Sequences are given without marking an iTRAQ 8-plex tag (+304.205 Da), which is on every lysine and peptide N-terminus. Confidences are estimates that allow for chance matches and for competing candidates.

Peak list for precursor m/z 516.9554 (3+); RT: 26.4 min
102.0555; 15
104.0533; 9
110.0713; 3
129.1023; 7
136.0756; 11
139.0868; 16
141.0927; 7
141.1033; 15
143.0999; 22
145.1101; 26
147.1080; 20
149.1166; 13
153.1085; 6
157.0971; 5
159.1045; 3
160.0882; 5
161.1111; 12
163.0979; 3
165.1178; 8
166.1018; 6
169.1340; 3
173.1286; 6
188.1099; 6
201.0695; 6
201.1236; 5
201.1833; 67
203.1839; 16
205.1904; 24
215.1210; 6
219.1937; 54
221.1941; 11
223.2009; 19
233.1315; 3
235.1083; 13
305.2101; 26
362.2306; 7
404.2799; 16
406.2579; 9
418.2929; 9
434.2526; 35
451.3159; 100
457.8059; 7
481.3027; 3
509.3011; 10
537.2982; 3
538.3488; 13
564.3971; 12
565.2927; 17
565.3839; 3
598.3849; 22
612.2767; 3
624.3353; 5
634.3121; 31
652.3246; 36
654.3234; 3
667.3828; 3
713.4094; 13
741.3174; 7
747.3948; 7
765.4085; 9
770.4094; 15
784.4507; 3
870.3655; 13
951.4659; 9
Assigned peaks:
mz,ion
451.3159,y1 +K
598.3849,y2 +F
713.4094,y3 +D
784.4507,y4 +A
434.2526,b1 +E
565.2927,b2 +M
652.3246,b3 +S
765.4085,b4 +L
951.4659,b6 +AD
634.3121,b3-H2O
747.3948,b4-H2O
406.2579,a1
537.2982,a2
624.3353,a3
102.0555,imm E
104.0533,imm M
305.2101,cleaved tag
Match: EMSLADFK
Confidence: very high
Formula: C55[13C]14H113N15[15N]2O20S
Calculated monoisotopic mass: 1547.8479 Da
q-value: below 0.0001
Measured neutral mass: 1547.844 Da

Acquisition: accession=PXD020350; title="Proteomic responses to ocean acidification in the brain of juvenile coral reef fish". Organism(s): Acanthochromis polyacanthus. The digesting enzyme was trypsin. The experiment used Q Exactive HF as its mass spectrometer.